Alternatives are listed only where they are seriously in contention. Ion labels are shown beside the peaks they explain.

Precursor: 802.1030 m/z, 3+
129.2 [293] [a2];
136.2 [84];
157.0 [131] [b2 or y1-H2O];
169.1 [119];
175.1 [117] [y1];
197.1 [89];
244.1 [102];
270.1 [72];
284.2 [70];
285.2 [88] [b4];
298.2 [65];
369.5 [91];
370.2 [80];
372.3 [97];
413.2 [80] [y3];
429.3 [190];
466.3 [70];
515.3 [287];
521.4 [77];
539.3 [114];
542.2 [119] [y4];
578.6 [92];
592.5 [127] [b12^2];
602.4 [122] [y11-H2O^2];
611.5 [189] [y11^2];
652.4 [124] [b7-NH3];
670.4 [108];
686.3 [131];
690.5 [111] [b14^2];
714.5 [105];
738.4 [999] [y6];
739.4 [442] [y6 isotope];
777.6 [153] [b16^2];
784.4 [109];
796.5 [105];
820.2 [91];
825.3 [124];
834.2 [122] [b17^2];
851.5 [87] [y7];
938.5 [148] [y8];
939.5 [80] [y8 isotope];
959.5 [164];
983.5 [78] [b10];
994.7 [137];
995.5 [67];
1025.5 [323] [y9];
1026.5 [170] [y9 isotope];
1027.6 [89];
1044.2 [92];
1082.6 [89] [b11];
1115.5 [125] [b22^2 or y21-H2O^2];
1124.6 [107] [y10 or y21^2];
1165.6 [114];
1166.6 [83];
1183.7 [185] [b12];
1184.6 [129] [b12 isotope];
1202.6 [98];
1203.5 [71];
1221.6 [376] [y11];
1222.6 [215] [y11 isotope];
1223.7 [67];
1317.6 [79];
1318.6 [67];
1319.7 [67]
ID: GVAGLRDGKEVTPVSSIPVETHR
Est. probability: 99%
Modified residues: none | Error: +0.1 ppm | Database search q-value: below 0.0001 | Protein: Endoplasmic reticulum transmembrane helix translocase (ATP13A1, Q9HD20) | Location: 547-569 | Protein's organism: Homo sapiens

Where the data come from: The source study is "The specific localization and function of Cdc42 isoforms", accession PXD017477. Source species: Homo sapiens. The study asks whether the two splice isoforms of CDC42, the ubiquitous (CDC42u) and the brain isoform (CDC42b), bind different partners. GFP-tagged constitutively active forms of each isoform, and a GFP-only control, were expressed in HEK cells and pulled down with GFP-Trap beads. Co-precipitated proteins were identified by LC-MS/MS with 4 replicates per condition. The sample: strain: HEK; material: cell lysate; extract: GFP-Trap immunoprecipitation, on-bead trypsin/LysC digest; time: 2 days after transfection. Proteins were subjected to digestion with trypsin. Instrument: Orbitrap Fusion (fragmentation by HCD). Fragments were measured at unit resolution, so match them within 0.5 m/z.